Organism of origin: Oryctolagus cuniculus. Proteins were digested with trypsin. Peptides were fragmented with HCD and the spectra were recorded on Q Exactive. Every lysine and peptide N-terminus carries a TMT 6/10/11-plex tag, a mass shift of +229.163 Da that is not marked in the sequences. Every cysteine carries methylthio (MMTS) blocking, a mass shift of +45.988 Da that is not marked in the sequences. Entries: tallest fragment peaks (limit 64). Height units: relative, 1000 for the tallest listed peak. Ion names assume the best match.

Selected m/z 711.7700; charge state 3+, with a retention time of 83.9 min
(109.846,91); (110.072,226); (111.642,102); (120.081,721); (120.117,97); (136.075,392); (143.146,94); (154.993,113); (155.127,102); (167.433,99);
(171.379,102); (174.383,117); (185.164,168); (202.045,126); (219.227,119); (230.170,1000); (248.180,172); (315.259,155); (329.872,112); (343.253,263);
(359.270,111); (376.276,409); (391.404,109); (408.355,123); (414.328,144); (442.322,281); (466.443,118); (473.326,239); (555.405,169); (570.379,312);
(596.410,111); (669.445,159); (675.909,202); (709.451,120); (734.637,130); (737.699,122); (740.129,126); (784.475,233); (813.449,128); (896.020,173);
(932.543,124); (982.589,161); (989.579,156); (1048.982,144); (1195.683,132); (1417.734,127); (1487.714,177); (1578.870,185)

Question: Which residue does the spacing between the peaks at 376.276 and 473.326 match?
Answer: Here the gap is 97.050, a match for proline (P) with its residue mass of 97.053.

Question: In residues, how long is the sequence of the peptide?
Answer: 14 residues in total.

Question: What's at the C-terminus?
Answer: The residue is lysine (K).

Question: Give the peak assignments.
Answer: 376.276 = y1, 473.326 = y2, 570.379 = y3, 1578.870 = y11, 896.020 = y13^2, 343.253 = b1, 442.322 = b2, 555.405 = b3, 669.445 = b4, 784.475 = b5, 709.451 = y4-NH3, 315.259 = a1, 414.328 = a2, 120.081 = immonium F, 136.075 = immonium Y, 230.170 = cleaved tag

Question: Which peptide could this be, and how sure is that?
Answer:
- LVINDFTYLVRPPK, 0.99

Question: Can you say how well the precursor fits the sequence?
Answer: Taking 711.7661 as the calculated m/z, the error equals +5.5 ppm.

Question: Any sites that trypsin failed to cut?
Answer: No, none.